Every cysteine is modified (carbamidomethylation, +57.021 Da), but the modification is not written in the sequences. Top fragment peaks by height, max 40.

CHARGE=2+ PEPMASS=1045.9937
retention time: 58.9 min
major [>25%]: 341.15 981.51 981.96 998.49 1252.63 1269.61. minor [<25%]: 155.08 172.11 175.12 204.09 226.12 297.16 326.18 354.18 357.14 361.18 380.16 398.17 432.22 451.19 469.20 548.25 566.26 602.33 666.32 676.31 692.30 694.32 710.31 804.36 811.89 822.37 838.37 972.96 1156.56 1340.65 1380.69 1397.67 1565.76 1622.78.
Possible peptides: {"GSPGADGPAGSPGTPGPQGIAGQ[+0.9840]R picked at isotope +1": "probable"}
PTMs: deamidation on Q23
Chemical formula: C86H136N28O33
Monoisotopic mass: 2088.9825 Da
Observed mass: 2089.973 Da (M+1 peak)
Residues whose order the peaks leave open: G1-A9, G10-T14, P15-Q18, G19-I20, G22-Q23
Annotated peaks:
  175.12 y1
  361.18 y3
  432.22 y4
  602.33 y6
  692.30 b9-H2O
  710.31 b9
  981.51 y10
  1380.69 y15

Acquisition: The proteins were cleaved with trypsin. MS2 spectra: HCD, acquired on Q Exactive HF.